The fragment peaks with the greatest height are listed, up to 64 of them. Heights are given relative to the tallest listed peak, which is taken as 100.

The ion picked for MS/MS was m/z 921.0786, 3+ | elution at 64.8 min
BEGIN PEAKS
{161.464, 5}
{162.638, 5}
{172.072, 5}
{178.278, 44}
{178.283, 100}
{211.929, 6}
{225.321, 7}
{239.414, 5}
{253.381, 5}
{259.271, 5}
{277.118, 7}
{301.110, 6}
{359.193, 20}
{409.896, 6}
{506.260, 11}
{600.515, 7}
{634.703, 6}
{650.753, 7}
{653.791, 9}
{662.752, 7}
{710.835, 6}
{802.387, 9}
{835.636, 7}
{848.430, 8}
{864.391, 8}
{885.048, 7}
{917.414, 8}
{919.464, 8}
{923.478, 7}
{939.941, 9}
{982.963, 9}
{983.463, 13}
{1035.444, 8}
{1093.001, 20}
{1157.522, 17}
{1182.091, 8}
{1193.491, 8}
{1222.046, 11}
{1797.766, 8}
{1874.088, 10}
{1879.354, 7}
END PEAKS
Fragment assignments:
  359.193 y3
  506.260 y4
  848.430 y7
  919.464 y8
  982.963 y18++
  1093.001 y20++
  1157.522 y21++
  1222.046 y22++
  172.072 b2
  1035.444 b20++
  983.463 y18++ isotope
Best match: GNFEEGYSGDSHQGTYIAGVWFPDK - good
Intensity explained: 27% | Backbone bonds with an ion: 10 of 24 | From protein: Maltose phosphorylase (mdxK, O06993) | Protein positions: 42-66 | Taxon: Bacillus subtilis | Order not shown by the fragments: G1-N2, G6-Y7, S8-I17, G19-V20, P23-K25

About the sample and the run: This sample is of Bacillus subtilis subsp. subtilis str. 168 origin. Recorded for this sample: strain: 168; material: cells, soluble proteome; treatment: in-cell crosslinking with DSSO; extract: crosslinked peptides enriched by cation exchange and size exclusion chromatography. The sample was digested using trypsin. Note that the instrument was Orbitrap Fusion Lumos.